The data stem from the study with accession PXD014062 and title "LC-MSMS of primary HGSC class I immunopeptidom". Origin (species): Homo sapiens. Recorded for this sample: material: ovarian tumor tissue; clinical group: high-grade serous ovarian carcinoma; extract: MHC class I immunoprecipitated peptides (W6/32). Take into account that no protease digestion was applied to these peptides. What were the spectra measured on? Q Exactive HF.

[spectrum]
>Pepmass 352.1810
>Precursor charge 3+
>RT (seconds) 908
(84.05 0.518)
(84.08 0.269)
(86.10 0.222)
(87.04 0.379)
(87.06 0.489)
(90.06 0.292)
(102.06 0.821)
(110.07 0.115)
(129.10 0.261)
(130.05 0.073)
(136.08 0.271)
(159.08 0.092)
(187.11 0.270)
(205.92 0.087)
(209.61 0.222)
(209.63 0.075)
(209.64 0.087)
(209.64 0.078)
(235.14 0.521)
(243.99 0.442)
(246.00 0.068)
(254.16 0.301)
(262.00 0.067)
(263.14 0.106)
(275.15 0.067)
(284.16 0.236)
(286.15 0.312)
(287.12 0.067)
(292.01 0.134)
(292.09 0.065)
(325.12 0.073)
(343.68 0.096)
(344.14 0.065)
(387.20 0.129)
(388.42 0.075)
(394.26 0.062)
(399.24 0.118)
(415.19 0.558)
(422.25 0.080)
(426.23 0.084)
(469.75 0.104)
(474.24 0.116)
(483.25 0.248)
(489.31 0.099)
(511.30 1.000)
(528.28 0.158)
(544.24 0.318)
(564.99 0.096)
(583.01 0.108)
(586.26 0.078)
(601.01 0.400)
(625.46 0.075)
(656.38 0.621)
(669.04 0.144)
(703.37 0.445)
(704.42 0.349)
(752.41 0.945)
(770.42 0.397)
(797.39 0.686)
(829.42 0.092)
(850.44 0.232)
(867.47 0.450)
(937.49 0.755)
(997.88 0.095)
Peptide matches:
1) EERERAPPA 95%
Modified residues: none
Calculated monoisotopic mass: 1053.5203 Da
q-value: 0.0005
Protein: Protein FAM171A2 (FAM171A2, A8MVW0)
Position in protein: 705-713
Measured neutral mass: 1053.521 Da
Stretches of unproven order: E1-R3, R5-A6
Annotation: 84.05 imm E-H2O | 90.06 y(1) | 102.06 a(1) | 187.11 y(2) | 284.16 y(3) | 387.20 a(3) | 415.19 b(3) | 422.25 internal RAPP | 474.24 b(8)-H2O^2 | 483.25 b(8)^2 | 511.30 y(5) | 544.24 b(4)